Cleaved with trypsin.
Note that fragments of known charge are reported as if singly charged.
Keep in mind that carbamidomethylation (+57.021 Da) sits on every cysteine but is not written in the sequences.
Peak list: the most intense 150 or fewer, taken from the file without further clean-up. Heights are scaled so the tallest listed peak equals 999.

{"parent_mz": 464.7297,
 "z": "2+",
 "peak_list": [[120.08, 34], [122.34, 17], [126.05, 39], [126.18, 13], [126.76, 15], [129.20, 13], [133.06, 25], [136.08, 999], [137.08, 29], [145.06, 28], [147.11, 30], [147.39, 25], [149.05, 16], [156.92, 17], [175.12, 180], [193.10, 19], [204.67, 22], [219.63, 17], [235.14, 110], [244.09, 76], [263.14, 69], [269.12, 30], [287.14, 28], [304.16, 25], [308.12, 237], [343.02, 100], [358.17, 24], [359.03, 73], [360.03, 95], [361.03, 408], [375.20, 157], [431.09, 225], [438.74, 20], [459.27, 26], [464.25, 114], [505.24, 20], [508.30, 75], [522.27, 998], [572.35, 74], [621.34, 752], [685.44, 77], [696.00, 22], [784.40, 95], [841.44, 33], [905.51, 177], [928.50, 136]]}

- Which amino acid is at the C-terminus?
  R, that is, arginine.

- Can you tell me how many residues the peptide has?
  8 residues.

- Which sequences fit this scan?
  1. SGYVFAER - 99%

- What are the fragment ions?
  {"175.12": "y(1)", "304.16": "y(2)", "375.20": "y(3)", "522.27": "y(4)", "621.34": "y(5)", "784.40": "y(6)", "145.06": "b(2)", "308.12": "b(3)", "287.14": "y(2)-NH3", "358.17": "y(3)-NH3", "505.24": "y(4)-NH3", "235.14": "internal YV-CO", "263.14": "internal YV", "120.08": "F immonium", "136.08": "Y immonium", "137.08": "Y immonium M+1"}

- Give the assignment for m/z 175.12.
  The signal at m/z 175.12 corresponds to y(1), namely the last residue (R), charge 1+.

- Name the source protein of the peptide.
  Uncharacterized protein LOC113499552 (LOC113499552, A0A7E5W5V6, Trichoplusia ni), residues 136 to 143.